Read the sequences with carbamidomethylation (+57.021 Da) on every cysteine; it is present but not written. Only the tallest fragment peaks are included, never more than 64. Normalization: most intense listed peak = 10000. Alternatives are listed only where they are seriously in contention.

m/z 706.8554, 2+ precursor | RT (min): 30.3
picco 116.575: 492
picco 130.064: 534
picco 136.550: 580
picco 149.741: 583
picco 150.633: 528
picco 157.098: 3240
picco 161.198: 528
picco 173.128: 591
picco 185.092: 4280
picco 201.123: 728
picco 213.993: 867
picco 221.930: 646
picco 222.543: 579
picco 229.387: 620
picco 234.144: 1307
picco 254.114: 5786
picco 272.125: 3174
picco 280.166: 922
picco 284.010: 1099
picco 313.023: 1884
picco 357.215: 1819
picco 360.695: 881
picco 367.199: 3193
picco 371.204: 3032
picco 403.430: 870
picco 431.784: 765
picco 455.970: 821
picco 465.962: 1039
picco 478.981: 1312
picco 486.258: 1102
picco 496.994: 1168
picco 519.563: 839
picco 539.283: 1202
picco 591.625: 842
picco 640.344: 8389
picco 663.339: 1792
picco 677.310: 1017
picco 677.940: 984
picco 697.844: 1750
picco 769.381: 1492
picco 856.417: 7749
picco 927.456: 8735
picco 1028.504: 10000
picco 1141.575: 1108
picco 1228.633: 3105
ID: SPSLTASEPTAHSK 0.99
Mods: none
Matched intensity: 76%
From protein: Uncharacterized protein C19orf44 (C19orf44, Q9H6X5)
Location: 475-488
Protein's organism: Homo sapiens
Precursor neutral mass: 1411.696 Da
Peak labels: 1028.504 (y10) | 927.456 (y9) | 640.344 (y6) | 856.417 (y8) | 254.114 (b3-H2O) | 185.092 (b2) | 157.098 (a2) | 367.199 (b4-H2O) | 272.125 (b3) | 1228.633 (y12) | 371.204 (y3) | 663.339 (y13^2) | 697.844 (p-H2O^2) | 769.381 (y7) | 234.144 (y2) | 539.283 (b6-H2O) | 1141.575 (y11) | 486.258 (b5) | 201.123 (internal-SL) | 173.128 (internal-SL-CO)

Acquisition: Material from Homo sapiens was analysed. The peptide ions were fragmented by HCD.